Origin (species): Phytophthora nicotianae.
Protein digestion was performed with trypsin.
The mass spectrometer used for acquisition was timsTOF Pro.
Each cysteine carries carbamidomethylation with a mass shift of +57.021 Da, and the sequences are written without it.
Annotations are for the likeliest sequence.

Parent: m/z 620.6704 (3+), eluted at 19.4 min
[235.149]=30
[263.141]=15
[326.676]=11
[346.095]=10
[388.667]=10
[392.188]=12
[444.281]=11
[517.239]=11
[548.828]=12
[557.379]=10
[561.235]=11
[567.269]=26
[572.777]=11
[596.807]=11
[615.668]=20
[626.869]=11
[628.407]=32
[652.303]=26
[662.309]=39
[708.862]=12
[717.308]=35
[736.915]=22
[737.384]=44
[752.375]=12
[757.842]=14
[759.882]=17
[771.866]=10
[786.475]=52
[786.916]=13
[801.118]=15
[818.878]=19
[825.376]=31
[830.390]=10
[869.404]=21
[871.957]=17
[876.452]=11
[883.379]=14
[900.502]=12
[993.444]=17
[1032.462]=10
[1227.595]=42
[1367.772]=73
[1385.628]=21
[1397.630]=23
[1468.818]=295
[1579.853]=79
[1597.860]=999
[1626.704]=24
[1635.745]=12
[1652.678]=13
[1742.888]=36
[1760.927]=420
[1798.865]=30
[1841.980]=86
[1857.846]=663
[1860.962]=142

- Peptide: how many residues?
  17 residues.

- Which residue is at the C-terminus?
  K = lysine.

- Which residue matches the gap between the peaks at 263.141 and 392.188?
  For a gap of 129.047, the match is glutamate (E), with residue mass 129.043.

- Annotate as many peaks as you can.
  263.141 → b2+
392.188 → b3+
444.281 → y4+
548.828 → y11++
572.777 → b10-NH3++
626.869 → y12++
628.407 → y6+
708.862 → b13++
752.375 → b14++
786.475 → y8+
871.957 → y16-H2O++
900.502 → y9+
1367.772 → y13+
1468.818 → y14+
1579.853 → y15-H2O+
1597.860 → y15+
1742.888 → y16-H2O+
1760.927 → y16+

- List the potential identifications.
  VYETDRPVNSAAISPIK
Confidence in the match: high